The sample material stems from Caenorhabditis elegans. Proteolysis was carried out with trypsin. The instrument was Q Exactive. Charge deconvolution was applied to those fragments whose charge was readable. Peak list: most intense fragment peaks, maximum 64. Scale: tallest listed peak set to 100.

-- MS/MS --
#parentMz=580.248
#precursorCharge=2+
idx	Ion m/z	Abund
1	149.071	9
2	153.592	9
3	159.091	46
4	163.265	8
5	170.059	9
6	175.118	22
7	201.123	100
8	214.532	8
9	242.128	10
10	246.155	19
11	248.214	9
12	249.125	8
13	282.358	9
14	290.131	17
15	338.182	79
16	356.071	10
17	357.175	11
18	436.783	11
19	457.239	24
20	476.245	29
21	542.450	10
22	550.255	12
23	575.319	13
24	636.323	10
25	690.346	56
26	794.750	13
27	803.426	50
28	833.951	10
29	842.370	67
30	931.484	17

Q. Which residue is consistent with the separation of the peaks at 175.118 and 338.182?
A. Gap 163.064: tyrosine (Y), residue mass 163.063.

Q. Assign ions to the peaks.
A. 175.118 y1; 338.182 y2; 550.255 y4; 842.370 y6; 290.131 a2; 159.091 Imm-W

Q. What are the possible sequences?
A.
- WMYEPDYR [0.99]

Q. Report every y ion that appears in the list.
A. y1, y2, y4 and y6.

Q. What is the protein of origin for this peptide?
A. Mediator of RNA polymerase II transcription subunit 13 (let-19, Q93442), residues 340 to 347.

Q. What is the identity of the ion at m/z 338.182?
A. It is y2 at m/z 338.182: the last 2 residues (YR), charge 1+.

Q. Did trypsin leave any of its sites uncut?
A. Missed cleavages: none.